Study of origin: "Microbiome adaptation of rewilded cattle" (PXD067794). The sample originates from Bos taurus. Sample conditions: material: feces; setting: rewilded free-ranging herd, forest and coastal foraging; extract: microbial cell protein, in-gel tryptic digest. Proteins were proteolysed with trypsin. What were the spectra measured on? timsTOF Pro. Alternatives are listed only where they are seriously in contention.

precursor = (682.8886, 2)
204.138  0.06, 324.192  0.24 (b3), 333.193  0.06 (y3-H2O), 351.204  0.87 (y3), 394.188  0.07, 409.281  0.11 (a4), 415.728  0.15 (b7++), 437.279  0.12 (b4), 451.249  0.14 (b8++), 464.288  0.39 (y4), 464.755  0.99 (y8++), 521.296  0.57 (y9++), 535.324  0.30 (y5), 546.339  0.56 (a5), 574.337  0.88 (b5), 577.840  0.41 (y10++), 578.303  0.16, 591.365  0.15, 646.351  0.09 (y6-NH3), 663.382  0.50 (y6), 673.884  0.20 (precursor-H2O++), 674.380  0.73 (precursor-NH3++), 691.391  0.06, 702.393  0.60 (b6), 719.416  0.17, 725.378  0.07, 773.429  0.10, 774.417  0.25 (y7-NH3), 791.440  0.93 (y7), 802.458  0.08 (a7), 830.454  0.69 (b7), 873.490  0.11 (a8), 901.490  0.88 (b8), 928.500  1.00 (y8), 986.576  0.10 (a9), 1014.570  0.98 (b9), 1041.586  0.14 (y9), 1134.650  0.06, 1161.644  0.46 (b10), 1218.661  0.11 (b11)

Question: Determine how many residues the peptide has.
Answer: Residues: 12.

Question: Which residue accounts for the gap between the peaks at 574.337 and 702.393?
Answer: Measured gap 128.056 versus residue mass 128.059: a match to glutamine (Q).

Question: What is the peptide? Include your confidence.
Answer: [Gln->pyro-Glu]-QVLLHQQALFGK (secure)